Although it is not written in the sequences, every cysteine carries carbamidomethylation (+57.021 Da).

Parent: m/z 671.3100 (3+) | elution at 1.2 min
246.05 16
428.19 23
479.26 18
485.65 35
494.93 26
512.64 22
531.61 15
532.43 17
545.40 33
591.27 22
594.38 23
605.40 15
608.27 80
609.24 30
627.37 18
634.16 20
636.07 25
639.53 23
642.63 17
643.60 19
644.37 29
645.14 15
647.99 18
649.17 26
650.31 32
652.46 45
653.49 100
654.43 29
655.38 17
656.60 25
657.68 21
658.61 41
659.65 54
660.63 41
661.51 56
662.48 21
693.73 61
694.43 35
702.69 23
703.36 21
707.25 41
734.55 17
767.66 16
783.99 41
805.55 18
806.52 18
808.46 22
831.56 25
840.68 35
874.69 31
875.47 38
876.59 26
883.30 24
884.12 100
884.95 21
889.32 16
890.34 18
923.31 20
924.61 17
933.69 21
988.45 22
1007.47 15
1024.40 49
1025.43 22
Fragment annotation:
- y4, 479.26
- y5, 608.27
- y6, 707.25
- y7, 808.46
- y8, 923.31
- y9, 1024.40
- y9++, 512.64
- y13++, 734.55
- y14++, 783.99
- y16++, 884.12
- b2, 246.05
- b8, 889.32
- b9, 988.45
- b9++, 494.93
- b12++, 653.49
- b14++, 767.66
- b17++, 933.69
- y5-NH3, 591.27
- b4-H2O, 428.19
- b12-H2O++, 644.37
- b17-H2O++, 924.61
- b10++ or b5, 545.40
- y15++ or b15++, 840.68
- y5 iso1, 609.24
- y9 iso1, 1025.43
ID: NMSIVENTVTDTVEM(+15.99)ANK (99%)
Modifications: oxidation on M15; Error: -7.8 ppm; Explained intensity: 45%; Bonds covered: 11 of 17; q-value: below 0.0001; Order not shown by the fragments: N1-M2, S3-I4, E6-T8, M15-N17

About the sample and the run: Digest: trypsin. Mass spectrometer used: LTQ Orbitrap Velos. MS2 resolution: low (0.5 m/z tolerance).